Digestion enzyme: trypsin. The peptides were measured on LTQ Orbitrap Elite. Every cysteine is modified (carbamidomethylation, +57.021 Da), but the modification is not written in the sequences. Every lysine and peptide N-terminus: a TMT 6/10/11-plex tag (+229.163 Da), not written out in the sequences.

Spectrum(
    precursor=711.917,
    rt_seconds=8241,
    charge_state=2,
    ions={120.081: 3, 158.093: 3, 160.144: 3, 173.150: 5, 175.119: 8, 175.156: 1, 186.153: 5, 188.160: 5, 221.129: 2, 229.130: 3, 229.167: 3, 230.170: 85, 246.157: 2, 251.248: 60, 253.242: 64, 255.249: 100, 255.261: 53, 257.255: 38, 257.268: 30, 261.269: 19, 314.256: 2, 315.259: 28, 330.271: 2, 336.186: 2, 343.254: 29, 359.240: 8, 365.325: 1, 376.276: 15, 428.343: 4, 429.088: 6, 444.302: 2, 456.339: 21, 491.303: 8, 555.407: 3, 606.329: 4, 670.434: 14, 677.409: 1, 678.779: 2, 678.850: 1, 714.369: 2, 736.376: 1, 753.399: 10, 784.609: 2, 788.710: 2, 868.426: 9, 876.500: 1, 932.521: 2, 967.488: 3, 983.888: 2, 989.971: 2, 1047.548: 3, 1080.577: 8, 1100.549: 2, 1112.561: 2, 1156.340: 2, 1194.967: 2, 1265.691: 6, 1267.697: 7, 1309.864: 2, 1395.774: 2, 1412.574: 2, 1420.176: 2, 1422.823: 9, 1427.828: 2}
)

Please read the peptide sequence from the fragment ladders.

Since the precursor at m/z 711.917 has charge 2+, its neutral mass is 1421.819 Da.

y ladder (C-terminus first), start = water + proton (19.018):
y1 376.276: +357.258 = K(+229.16)
y2 491.303: +115.027 = D
y3 606.329: +115.026 = D
y4 753.399: +147.070 = F
y5 868.426: +115.027 = D
y6 967.488: +99.062 = V
y7 1080.577: +113.089 = L/I
Final y -> MH+: 342.25 = L/I with the terminal +229.16

b series (read from the N-terminus; start 1.007, a proton):
b1 343.254: +342.247 = L/I with the terminal +229.16
b2 456.339: +113.085 = L/I
b3 555.407: +99.068 = V
b4 670.434: +115.027 = D
b6 932.521: +262.087 = possibly D + F, or M + M
b7 1047.548: +115.027 = D
Step from the final b ion to the whole peptide (MH+ - H2O): 357.27 = K(+229.16)

The peptide in the match is ILVDFDDK, at 1421.817 Da by calculation. These steps cannot tell L from I.

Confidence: 99%
Peak labels:
120.081 → immonium F
230.170 → whole tag
315.259 → a1
343.254 → b1
376.276 → y1
428.343 → a2
456.339 → b2
491.303 → y2
555.407 → b3
606.329 → y3
670.434 → b4
736.376 → y4-NH3
753.399 → y4
868.426 → y5
932.521 → b6
967.488 → y6
1047.548 → b7
1080.577 → y7
1422.823 → precursor